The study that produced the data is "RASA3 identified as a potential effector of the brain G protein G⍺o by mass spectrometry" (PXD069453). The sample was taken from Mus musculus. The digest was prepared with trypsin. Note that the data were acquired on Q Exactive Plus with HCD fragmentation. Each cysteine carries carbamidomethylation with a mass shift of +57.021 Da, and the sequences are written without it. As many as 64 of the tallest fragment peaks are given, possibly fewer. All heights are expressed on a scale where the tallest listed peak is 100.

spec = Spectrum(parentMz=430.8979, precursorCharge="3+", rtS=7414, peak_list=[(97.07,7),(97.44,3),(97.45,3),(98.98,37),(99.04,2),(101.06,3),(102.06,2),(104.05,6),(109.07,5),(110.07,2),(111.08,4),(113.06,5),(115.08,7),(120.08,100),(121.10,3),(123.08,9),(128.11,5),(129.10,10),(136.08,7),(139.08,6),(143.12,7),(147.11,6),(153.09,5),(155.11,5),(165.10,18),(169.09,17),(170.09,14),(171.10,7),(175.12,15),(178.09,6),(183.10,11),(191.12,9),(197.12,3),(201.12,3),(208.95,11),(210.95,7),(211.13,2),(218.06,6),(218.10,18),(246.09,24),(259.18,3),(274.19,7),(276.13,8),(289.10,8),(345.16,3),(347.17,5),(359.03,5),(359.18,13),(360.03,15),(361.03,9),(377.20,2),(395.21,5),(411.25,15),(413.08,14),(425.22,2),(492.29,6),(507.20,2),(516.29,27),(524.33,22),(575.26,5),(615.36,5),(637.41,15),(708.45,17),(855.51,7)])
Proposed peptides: {"FCGAFAILHVR": "99%"}
Monoisotopic mass: 1289.6703 Da | Precursor error: +1.2 ppm | Intensity explained: 36% | Bonds covered: 8 of 10 | Organism: Mus musculus | Residues whose order the peaks leave open: F1-C2, G3-A4
Matched peaks: 175.12 y1; 274.19 y2; 411.25 y3; 524.33 y4; 637.41 y5; 708.45 y6; 855.51 y7; 492.29 y9^2+; 425.22 p-NH3^3+; 276.13 int GAF; 289.10 int CGA; 347.17 int GAFA; 110.07 Imm-H; 120.08 Imm-F